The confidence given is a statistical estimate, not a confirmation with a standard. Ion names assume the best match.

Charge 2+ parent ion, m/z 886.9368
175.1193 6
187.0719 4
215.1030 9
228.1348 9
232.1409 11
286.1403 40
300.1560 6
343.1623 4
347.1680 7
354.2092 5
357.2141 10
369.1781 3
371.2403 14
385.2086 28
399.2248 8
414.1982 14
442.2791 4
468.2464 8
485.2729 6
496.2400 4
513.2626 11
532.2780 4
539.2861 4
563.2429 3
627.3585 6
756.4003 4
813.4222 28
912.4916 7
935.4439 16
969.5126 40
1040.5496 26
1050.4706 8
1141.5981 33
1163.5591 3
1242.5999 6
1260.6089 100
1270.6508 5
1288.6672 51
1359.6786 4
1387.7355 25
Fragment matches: 175.12 y_1 +R, 232.14 y_2 +G, 347.17 y_3 +D, 563.24 y_5 +TD, 935.44 y_9, 1050.47 y_10 +D, 1163.56 y_11 +L, 1260.61 y_12 +P, 1359.68 y_13 +V, 187.07 b_2 +AD, 300.16 b_3 +L, 414.20 b_4 +N, 513.26 b_5 +V, 1242.60 y_12-18, 496.24 b_5-17, 485.27 a_5, 286.14 internal LDG, 343.16 internal DLN
Peptide: ADLNVPLDGTTITDDGR [very strong, 99%]
Mods: none
Molecular formula: C73H121N21O30
Calculated mass: 1771.8588 Da
Precursor error: +0.1 ppm
Bond coverage: 11 of 16
Protein: Phosphoglycerate kinase (pgk, A0ABY3ZB14)
Neutral mass: 1771.859 Da

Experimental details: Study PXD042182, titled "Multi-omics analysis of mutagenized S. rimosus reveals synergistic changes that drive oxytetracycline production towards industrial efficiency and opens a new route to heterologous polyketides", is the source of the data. Sample species: Streptomyces rimosus subsp. rimosus. Conditions of this sample: material: cells. Cleaved with trypsin. Instrument for these spectra: Q Exactive HF. Fragment peaks have been charge-reduced to 1+ wherever their charge could be determined.